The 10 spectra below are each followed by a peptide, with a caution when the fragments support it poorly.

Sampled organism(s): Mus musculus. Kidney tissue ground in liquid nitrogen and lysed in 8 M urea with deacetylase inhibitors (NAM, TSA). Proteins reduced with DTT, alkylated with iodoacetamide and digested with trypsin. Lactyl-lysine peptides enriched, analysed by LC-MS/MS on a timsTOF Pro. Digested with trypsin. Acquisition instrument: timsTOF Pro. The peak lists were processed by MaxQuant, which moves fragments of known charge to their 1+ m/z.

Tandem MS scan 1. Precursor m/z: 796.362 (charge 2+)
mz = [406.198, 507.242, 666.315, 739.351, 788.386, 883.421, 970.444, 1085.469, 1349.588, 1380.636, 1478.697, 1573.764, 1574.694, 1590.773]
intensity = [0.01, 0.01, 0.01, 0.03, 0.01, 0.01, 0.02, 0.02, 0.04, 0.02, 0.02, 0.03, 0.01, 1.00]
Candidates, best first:
- LEYTDSSYDEK[+86.0368]R: possible, 40%
- other: possible, 60%
Annotation:
m/z 406.198: b3
m/z 507.242: b4
m/z 883.421: y6
m/z 970.444: y7
m/z 1085.469: y8
m/z 1349.588: y10

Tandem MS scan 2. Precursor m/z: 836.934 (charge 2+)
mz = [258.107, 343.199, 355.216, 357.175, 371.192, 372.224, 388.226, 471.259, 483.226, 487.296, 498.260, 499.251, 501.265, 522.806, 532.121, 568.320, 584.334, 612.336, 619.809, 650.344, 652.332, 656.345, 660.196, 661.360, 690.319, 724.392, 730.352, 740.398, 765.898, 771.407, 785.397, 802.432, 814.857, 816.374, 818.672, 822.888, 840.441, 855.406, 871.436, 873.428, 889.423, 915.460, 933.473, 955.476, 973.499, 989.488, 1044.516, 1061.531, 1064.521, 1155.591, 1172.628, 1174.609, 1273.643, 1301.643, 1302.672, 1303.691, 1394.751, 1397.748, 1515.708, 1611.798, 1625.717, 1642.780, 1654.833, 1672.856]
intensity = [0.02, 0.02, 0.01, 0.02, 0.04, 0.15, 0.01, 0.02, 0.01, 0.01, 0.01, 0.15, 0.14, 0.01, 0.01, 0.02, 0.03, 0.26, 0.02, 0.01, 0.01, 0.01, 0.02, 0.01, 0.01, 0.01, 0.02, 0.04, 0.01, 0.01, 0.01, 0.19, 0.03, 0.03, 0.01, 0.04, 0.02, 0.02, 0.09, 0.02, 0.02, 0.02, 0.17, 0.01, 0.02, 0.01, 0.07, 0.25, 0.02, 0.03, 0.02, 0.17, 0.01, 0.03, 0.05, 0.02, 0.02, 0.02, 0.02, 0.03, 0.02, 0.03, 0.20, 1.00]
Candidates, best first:
- AADLQIQMTK[+72.0211]EPQK: likely, 75%
- other: unlikely, 25%
Annotation:
m/z 258.107: b3
m/z 343.199: a4
m/z 357.175: internal DLQ
m/z 371.192: b4
m/z 372.224: y3
m/z 471.259: a5
m/z 499.251: b5
m/z 501.265: y4
m/z 612.336: b6
m/z 740.398: b7
m/z 765.898: y12++
m/z 785.397: y6-NH3
m/z 802.432: y6
m/z 871.436: b8
m/z 915.460: y7-H2O
m/z 933.473: y7
m/z 1061.531: y8
m/z 1174.609: y9
m/z 1273.643: a11
m/z 1301.643: b11
m/z 1302.672: y10
m/z 1397.748: y11-H2O
m/z 1672.856: p

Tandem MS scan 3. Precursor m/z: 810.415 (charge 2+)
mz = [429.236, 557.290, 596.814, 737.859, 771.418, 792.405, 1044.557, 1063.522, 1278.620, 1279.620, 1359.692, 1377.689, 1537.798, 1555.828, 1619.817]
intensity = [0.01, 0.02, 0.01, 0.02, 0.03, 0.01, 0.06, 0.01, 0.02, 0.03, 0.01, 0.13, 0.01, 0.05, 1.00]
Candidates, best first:
- IEVSM[+15.9949]SSVK[+86.0368]C[+57.0215]LHK: probable, 90%
Annotation:
m/z 429.236: b4
m/z 557.290: y4
m/z 771.418: y5
m/z 1044.557: y8
m/z 1063.522: b9
m/z 1278.620: y10
m/z 1359.692: y11-H2O
m/z 1377.689: y11
m/z 1619.817: p

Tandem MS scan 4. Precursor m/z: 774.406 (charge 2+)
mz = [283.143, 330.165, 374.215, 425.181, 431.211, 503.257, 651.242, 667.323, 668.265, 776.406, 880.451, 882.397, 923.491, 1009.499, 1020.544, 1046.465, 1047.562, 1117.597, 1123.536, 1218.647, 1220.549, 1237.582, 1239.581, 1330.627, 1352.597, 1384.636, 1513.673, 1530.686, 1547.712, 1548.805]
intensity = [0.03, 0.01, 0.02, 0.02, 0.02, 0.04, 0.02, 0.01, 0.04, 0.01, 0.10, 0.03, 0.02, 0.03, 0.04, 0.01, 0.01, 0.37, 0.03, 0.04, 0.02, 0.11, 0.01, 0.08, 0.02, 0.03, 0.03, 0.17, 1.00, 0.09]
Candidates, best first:
- SEITPPPPQPK[+86.0368]DR: unlikely, 35%
- other: likely, 65%
Annotation:
m/z 330.165: b3
m/z 431.211: b4
m/z 923.491: y7
m/z 1020.544: y8
m/z 1117.597: y9
m/z 1218.647: y10

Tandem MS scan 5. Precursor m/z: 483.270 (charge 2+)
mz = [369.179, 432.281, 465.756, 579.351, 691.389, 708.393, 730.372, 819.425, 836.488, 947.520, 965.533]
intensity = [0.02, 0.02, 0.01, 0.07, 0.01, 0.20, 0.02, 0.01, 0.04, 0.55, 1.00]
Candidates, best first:
- EKEFK[+86.0368]AK: probable, 90%
Annotation:
m/z 369.179: b3-H2O
m/z 432.281: y3
m/z 579.351: y4
m/z 708.393: y5
m/z 730.372: b5-H2O
m/z 819.425: b6
m/z 836.488: y6
m/z 965.533: p

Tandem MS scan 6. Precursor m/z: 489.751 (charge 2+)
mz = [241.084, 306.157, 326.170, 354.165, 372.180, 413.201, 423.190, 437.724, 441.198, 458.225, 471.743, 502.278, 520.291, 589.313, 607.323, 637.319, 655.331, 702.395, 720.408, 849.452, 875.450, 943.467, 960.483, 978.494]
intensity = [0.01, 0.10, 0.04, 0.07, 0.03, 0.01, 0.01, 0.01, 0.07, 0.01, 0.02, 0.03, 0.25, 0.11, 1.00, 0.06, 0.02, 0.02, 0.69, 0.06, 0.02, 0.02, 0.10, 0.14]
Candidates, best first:
- EEISK[+86.0368]MR: probable, 90%
Annotation:
m/z 241.084: b2-H2O
m/z 306.157: y2
m/z 354.165: b3-H2O
m/z 372.180: b3
m/z 441.198: b4-H2O
m/z 502.278: y3-H2O
m/z 520.291: y3
m/z 589.313: y4-H2O
m/z 607.323: y4
m/z 655.331: b5-H2O
m/z 702.395: y5-H2O
m/z 720.408: y5
m/z 849.452: y6
m/z 978.494: p

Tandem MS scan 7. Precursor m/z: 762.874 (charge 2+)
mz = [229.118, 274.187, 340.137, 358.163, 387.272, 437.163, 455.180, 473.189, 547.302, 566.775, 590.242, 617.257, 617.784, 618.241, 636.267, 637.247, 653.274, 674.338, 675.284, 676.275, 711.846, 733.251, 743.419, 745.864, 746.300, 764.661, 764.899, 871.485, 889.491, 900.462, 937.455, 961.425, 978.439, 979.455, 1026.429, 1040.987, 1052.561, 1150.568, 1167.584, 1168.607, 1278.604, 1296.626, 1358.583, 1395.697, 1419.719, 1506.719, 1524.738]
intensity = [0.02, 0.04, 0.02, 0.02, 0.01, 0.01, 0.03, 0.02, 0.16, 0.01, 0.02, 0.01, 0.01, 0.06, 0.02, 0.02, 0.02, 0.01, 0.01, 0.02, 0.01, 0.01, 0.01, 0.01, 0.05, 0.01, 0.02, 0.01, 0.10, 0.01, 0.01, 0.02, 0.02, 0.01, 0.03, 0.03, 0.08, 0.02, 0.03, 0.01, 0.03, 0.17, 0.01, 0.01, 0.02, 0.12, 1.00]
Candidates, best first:
- EVEDYQK[+86.0368]C[+57.0215]IVR: probable, 90%
Annotation:
m/z 229.118: b2
m/z 274.187: y2
m/z 358.163: b3
m/z 387.272: y3
m/z 455.180: b4-H2O
m/z 473.189: b4
m/z 547.302: y4
m/z 618.241: b5-H2O
m/z 746.300: b6-H2O
m/z 889.491: y6
m/z 978.439: b7
m/z 1052.561: y7
m/z 1167.584: y8
m/z 1278.604: y9-H2O
m/z 1296.626: y9
m/z 1395.697: y10
m/z 1524.738: p

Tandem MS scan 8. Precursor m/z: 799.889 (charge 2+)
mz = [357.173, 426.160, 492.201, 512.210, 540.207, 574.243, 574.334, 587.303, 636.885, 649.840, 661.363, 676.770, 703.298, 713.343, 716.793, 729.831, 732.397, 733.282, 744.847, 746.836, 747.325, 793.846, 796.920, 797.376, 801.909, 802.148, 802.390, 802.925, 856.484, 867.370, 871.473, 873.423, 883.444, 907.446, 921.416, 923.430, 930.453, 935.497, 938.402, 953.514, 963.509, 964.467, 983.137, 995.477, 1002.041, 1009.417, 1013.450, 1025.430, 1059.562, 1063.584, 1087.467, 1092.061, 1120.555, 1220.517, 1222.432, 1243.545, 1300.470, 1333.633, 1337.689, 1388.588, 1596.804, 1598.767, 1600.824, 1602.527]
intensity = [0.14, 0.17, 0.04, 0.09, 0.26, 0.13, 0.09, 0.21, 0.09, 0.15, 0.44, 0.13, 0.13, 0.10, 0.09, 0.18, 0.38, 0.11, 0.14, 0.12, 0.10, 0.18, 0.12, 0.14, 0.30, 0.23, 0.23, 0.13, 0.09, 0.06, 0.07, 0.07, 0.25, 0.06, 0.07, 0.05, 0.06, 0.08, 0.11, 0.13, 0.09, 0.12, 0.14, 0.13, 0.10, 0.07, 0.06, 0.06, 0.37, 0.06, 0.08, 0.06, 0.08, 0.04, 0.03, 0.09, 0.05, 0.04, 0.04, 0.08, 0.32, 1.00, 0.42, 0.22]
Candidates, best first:
- DFYNPMVASGQK[+86.0368]R: possible, 40%
- other: possible, 60%
Annotation:
m/z 426.160: b3
m/z 512.210: a4
m/z 540.207: b4
m/z 574.334: y4
m/z 587.303: y10++
m/z 661.363: y5
m/z 732.397: y6
m/z 867.370: b7
m/z 938.402: b8
m/z 1025.430: b9
m/z 1059.562: y9
m/z 1598.767: p

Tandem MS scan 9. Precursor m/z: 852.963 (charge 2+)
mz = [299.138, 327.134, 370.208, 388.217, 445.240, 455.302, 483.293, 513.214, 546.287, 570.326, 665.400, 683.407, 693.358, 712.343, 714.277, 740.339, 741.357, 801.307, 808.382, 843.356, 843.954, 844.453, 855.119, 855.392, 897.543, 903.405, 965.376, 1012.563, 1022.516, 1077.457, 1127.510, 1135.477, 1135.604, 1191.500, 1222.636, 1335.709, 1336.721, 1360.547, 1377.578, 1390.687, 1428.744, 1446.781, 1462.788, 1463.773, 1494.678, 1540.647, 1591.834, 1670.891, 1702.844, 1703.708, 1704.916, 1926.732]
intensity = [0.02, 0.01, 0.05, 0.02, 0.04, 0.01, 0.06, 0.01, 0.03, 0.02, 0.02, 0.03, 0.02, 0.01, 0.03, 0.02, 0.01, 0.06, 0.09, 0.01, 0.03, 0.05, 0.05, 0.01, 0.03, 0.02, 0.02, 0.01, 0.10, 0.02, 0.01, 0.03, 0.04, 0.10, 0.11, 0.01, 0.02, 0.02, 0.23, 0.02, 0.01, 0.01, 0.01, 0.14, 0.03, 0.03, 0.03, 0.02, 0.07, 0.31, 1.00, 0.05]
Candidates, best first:
- LQQLSLK[+86.0368]DFTGPSGK: probable, 90%
Annotation:
m/z 370.208: b3
m/z 388.217: y4
m/z 445.240: y5
m/z 483.293: b4
m/z 546.287: y6
m/z 570.326: b5
m/z 665.400: b6-H2O
m/z 683.407: b6
m/z 693.358: y7
m/z 808.382: y8
m/z 843.954: p-H2O++
m/z 844.453: p-NH3++
m/z 897.543: b7
m/z 1012.563: b8
m/z 1022.516: y9
m/z 1135.604: y10
m/z 1222.636: y11
m/z 1335.709: y12
m/z 1336.721: y12 isotope
m/z 1463.773: y13
m/z 1591.834: y14
m/z 1704.916: p

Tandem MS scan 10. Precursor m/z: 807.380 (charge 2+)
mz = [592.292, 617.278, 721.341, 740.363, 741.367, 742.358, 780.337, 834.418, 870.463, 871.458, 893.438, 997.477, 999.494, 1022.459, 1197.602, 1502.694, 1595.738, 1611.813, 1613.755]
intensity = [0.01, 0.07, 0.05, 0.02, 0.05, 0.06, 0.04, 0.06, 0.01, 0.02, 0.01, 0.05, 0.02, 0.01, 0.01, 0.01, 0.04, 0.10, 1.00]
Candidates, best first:
- TGEEK[+72.0211]YIEESAASK: possible, 40%
- other: possible, 60%
Annotation:
m/z 592.292: y6
m/z 617.278: b5
m/z 721.341: y7
m/z 780.337: b6
m/z 834.418: y8
m/z 893.438: b7
m/z 997.477: y9
m/z 1022.459: b8
m/z 1197.602: y10
m/z 1613.755: p